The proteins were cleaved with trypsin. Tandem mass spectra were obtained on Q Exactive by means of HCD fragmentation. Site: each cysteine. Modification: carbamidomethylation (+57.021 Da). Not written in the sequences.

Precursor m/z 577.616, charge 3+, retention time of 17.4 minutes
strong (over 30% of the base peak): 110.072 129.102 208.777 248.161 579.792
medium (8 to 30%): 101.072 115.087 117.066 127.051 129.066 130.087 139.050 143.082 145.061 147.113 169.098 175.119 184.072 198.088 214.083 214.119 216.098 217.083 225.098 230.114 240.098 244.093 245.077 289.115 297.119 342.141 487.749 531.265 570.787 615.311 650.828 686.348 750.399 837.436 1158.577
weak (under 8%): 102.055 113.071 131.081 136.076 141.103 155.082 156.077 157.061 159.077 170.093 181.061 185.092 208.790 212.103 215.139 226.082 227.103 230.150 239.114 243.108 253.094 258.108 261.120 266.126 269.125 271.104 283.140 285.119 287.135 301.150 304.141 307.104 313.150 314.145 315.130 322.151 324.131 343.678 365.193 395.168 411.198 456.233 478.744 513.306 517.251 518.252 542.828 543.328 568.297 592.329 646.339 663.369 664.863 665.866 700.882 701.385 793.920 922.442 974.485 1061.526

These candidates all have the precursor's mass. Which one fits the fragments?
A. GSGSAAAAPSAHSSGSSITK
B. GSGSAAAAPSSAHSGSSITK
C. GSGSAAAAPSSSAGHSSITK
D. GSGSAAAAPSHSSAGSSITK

The answer is GSGSAAAAPSHSSAGSSITK, option D.

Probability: 0.99
Assigned peaks:
y12++: 579.792
immonium H: 110.072
y1-H2O: 129.102
y2: 248.161
y1: 147.113
int AA: 143.082
b2: 145.061
y9: 837.436
y12: 1158.577
a2: 117.066
y13++: 615.311
b3-H2O: 184.072
int AA-CO: 115.087
y15++: 686.348
y1-NH3: 130.087
int AG-CO: 101.072
y14++: 650.828
b5-H2O: 342.141
y10++: 487.749
int AAA: 214.119
int GSA-H2O: 198.088
y8: 750.399
b2-H2O: 127.051
y12-H2O++: 570.787
int AG: 129.066
int GSA: 216.098
y11++: 531.265
int SH: 225.098
int SAA: 230.114
int AP: 169.098
b4: 289.115
y10: 974.485
y2-H2O: 230.150
int SA: 159.077
int SAA-H2O: 212.103
y10-H2O++: 478.744
y7: 663.369
int PSH: 322.151
int PS: 185.092
int SA-CO: 131.081
y6: 592.329
y11: 1061.526
int AP-CO: 141.103
int GSAA: 287.135
b4-H2O: 271.104
int IT: 215.139
a4: 261.120
y7-NH3: 646.339
int SAAA: 301.150
int PSH-H2O: 304.141